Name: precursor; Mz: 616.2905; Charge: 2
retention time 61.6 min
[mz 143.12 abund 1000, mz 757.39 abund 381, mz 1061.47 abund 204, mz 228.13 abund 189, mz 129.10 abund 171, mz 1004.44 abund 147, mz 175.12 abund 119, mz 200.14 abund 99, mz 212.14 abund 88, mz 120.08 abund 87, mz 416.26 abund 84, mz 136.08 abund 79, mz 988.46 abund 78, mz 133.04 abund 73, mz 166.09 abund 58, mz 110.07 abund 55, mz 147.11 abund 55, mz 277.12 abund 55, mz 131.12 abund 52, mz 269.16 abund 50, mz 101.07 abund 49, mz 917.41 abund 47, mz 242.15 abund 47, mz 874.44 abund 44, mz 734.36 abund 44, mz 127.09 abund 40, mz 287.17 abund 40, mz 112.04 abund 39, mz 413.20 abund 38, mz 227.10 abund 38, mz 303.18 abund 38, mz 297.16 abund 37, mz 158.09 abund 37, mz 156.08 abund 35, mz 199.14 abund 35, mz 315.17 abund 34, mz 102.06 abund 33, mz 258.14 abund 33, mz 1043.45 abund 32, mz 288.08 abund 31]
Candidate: (cam)-LGSC(cam)PEDQLR, moderate, 80%
Ions assigned: a1 (143.12); y6 (757.39); y9 (1061.47); b2 (228.13); y8 (1004.44); y1 (175.12); a2 (200.14); y3 (416.26); Imm-C(cam) (133.04); Imm-Q (101.07); y7 (917.41); int(QL) (242.15); a3 (287.17); int(PE) (227.10); b3-H2O (297.16); y1-NH3 (158.09); b3 (315.17); Imm-E (102.06); y9-H2O (1043.45)

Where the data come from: The sample was obtained from Homo sapiens. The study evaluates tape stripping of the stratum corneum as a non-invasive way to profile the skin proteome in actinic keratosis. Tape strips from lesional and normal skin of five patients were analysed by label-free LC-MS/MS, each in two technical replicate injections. Peptides were generated by digestion with trypsin. The mass spectrometer used was Q Exactive, with HCD as the fragmentation method.